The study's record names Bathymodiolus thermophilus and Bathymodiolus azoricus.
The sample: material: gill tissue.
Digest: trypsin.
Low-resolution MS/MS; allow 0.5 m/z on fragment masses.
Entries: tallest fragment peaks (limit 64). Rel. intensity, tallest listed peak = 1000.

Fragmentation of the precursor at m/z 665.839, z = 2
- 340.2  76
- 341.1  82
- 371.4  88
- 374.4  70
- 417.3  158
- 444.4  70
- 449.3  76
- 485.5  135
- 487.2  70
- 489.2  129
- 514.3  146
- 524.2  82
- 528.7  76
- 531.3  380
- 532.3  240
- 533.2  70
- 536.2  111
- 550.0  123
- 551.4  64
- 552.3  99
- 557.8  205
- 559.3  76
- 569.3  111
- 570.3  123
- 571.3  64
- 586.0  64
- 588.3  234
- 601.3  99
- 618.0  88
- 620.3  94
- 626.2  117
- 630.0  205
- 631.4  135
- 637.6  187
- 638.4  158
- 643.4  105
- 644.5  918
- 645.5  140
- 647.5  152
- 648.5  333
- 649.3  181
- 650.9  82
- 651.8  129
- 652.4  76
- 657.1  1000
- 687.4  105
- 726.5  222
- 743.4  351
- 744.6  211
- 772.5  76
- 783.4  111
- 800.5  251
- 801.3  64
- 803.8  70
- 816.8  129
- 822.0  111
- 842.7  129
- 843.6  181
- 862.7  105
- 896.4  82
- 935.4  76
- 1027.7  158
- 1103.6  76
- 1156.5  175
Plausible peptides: {"TDSGQVVLNNQR": "very high"}
Monoisotopic mass: 1329.6637 Da | Bonds covered: 8 of 11 | Neutral mass: 1329.663 Da | Residues the ladder does not order: T1-D2, G4-Q5, N10-Q11
Peak annotations: 417.3: y3, 489.2: b5, 514.3: y4-NH3 or y9^2+, 531.3: y4, 557.8: y10^2+, 570.3: b6-H2O, 588.3: b6, 644.5: y5, 645.5: y5 isotope, 657.1: prec-H2O^2+, 687.4: b7, 743.4: y6, 744.6: y6 isotope, 772.5: a8, 783.4: b8-NH3, 800.5: b8, 801.3: b8 isotope, 842.7: y7, 1027.7: y9, 1156.5: b11